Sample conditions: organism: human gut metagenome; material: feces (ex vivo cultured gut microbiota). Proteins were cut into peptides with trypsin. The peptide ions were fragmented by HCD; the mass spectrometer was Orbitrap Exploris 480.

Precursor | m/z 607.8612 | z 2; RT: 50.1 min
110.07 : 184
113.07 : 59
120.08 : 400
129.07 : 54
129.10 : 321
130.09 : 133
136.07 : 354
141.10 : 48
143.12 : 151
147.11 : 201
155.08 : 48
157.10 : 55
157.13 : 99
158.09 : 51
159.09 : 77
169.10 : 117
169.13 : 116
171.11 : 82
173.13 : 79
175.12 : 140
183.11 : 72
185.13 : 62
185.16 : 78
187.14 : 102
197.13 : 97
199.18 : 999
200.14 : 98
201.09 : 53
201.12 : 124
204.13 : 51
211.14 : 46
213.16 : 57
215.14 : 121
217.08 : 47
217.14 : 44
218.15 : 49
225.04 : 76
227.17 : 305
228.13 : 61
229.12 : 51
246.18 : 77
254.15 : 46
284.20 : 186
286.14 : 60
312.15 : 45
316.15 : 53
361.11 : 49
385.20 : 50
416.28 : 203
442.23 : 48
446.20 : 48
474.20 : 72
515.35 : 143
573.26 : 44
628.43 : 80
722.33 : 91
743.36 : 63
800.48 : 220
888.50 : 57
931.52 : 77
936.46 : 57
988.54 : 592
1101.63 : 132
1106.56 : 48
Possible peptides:
- ILGMGDIVGLVK: 99%
Formula: C55H99N13O15S
Mass error: -2.1 ppm
Cleavages seen: 9 of 11
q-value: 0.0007
Precursor neutral mass: 1213.708 Da
Order not fixed by the main ion series: G5-D6, G9-L10
Ions assigned: y1-H2O = 129.10; y1-NH3 = 130.09; int LG-CO = 143.12; y1 = 147.11; int VG = 157.10; int LG = 171.11; int IV-CO = 185.16; a2 = 199.18; int DI-CO = 201.12; int IV = 213.16; b2 = 227.17; int DI = 229.12; y2 = 246.18; b3 = 284.20; int GDI = 286.14; int GMGD = 361.11; int GDIV = 385.20; y4 = 416.28; y5 = 515.35; y6 = 628.43; y8 = 800.48; y9 = 931.52; y10 = 988.54; y11 = 1101.63